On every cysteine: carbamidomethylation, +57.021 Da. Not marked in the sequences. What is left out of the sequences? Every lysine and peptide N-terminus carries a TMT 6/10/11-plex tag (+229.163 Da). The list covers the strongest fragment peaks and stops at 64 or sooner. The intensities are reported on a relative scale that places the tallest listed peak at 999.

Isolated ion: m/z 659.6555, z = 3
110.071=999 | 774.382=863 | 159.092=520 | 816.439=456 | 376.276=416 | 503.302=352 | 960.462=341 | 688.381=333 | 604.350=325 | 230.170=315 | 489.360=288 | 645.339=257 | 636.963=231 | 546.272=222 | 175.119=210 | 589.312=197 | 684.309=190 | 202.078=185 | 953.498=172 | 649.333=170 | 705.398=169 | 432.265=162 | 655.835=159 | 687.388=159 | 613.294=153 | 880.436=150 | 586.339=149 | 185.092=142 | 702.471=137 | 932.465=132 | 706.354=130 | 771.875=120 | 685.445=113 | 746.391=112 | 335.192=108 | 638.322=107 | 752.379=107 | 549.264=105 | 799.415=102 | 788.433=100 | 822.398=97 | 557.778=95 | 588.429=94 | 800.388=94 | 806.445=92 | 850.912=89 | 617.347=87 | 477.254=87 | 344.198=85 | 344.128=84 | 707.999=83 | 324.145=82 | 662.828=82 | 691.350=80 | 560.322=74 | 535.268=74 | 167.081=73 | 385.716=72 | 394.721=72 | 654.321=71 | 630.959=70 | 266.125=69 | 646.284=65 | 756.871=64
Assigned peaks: 175.119 (y1 +R), 752.379 (y6), 880.436 (y7 +Q), 546.272 (b3 +DNS), 645.339 (b4 +V), 774.382 (b5 +E), 960.462 (b6 +W), 549.264 (b7++ +H), 613.294 (b8++ +Q), 662.828 (b9++ +V), 589.312 (y5-CH4SO), 688.381 (y6-CH4SO), 816.439 (y7-CH4SO), 953.498 (y8-CH4SO), 617.347 (a4), 746.391 (a5), 932.465 (a6), 638.322 (precursor-CH4SO+++), 110.071 (Imm-H), 159.092 (Imm-W), 230.170 (tag ion)
Best hit: DNSVEWHQVMM(+15.99)TVR 55%; or DNSVEWHQVM(+15.99)MTVR 40%
Measured neutral mass: 1975.945 Da

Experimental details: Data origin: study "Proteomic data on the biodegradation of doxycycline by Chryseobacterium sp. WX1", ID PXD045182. The biological source of the sample is Chryseobacterium sp. P567. Sample conditions: strain: WX1; material: cells; time: 24 h; medium: doxycycline degradation medium. The enzyme used for digestion was trypsin. Acquired on Orbitrap Exploris 480 with HCD.